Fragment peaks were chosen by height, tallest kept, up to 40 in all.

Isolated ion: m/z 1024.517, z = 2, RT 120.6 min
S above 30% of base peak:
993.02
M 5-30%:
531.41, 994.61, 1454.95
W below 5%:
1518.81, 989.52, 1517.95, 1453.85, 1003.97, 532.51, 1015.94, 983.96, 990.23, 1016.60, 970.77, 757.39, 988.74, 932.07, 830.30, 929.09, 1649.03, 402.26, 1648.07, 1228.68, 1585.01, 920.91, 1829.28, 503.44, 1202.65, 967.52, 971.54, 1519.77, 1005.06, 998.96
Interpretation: [TMT6plex]-TAEPEM[Oxidation]ELAMSVLPER
Probability correct: 0.70
Alternatives: [TMT6plex]-TAEPEMELAM[Oxidation]SVLPER 0.20
The site of the modification is ambiguous.
Source protein: Aminoacyl-histidine dipeptidase (PAPYR_4967, A0ABQ8UIW2); Taxon: Paratrimastix pyriformis; Neutral mass: 2047.019 Da
Peak assignments (best match): {"b_3+": 531.41, "y_13+": 1517.95, "b_3+ isotope": 532.51}

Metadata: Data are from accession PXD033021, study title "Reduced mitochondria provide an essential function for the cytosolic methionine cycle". Organism(s): Paratrimastix pyriformis. Conditions of this sample: material: cells; tmt channels: differential centrifugation subcellular fractions (LOPIT). Digestion protease: trypsin. How were the spectra acquired? On Orbitrap Fusion, using CID. MS2 resolution: low (0.5 m/z tolerance).